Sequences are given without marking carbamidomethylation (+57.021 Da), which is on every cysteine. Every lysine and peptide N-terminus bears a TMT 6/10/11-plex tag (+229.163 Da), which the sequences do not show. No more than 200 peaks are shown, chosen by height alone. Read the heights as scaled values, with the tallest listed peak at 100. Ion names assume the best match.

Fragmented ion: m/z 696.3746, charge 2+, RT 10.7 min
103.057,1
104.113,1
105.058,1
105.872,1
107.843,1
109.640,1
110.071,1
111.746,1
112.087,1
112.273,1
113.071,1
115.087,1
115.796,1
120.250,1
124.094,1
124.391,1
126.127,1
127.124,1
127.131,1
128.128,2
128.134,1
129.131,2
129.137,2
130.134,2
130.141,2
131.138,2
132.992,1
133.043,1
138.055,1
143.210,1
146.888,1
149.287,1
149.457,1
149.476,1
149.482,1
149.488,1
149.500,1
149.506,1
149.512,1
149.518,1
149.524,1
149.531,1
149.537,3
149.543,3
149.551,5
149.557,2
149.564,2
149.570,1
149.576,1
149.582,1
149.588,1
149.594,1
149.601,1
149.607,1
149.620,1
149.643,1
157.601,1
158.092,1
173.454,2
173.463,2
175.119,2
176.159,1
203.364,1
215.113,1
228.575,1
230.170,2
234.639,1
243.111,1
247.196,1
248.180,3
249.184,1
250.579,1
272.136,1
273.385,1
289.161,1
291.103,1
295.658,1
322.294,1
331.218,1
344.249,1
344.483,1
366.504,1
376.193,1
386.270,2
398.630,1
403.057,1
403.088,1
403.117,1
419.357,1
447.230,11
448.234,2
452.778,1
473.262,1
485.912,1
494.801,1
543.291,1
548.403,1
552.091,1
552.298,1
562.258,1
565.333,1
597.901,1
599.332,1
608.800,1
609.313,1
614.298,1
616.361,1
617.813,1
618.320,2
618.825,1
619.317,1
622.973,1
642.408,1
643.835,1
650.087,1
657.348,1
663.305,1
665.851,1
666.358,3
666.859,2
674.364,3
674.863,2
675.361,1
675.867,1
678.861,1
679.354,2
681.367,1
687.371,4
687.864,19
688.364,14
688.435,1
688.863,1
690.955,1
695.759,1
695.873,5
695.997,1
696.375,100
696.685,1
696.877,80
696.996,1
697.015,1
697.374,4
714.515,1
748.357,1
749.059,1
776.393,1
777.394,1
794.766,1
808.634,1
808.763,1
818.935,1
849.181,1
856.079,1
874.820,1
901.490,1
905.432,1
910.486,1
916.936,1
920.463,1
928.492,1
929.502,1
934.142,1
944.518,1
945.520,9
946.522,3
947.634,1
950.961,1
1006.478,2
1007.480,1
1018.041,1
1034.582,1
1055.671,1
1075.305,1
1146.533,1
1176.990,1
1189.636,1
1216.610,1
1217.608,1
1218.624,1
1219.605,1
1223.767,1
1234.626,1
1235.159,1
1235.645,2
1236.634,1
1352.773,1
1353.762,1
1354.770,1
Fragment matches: 696.375 [precursor++]; 696.877 [precursor++ M+1]; 687.864 [precursor-NH3++]; 688.364 [precursor-NH3++ M+1]; 447.230 [y5]; 945.520 [b6]; 687.371 [precursor-H2O++]; 697.374 [precursor++ M+2]; 946.522 [b6 M+1]; 129.137 [reporter ion]; 130.134 [reporter ion]; 448.234 [y5 M+1]; 1006.478 [y10]; 129.131 [reporter ion]; 230.170 [tag ion]; 175.119 [y1]; 131.138 [reporter ion]; 128.128 [reporter ion]; 386.270 [b1]; 130.141 [reporter ion]; 928.492 [b6-NH3]; 776.393 [y8]; 616.361 [b3]; 127.124 [reporter ion]; 127.131 [reporter ion]; 1007.480 [y10 M+1]; 126.127 [reporter ion]; 128.134 [reporter ion]; 688.863 [precursor-NH3++ M+2]; 473.262 [b6++]; 609.313 [b10++]; 272.136 [y3-NH3]; 158.092 [y1-NH3]; 112.087 [Imm-R-NH3]; 777.394 [y8 M+1]; 552.298 [b8++]; 289.161 [y3]; 929.502 [b6-NH3 M+1]; 215.113 [y2-NH3]; 562.258 [y6]; 543.291 [b8-H2O++]; 663.305 [y7]; 905.432 [y9]; 376.193 [y4]; 599.332 [b3-NH3]
Leading candidate: RTELTDASGGR
Confidence: 99%
Mods: only the fixed ones
Monoisotopic mass: 1390.7367 Da
Error: -1.5 ppm
Bonds covered: 9 of 10
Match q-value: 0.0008
From protein: Disco-interacting protein 2 homolog A (DIP2A, Q14689)
Taxon: Homo sapiens
Measured neutral mass: 1390.735 Da

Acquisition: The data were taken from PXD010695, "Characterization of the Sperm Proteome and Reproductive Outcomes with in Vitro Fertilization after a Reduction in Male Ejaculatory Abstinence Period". The sample material stems from Homo sapiens. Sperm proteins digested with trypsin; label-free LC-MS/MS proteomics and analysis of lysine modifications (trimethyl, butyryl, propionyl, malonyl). Recorded for this sample: material: sperm from semen; clinical group: normal. The sample was digested using trypsin. Fragmentation was carried out by HCD, with Orbitrap Fusion as the instrument.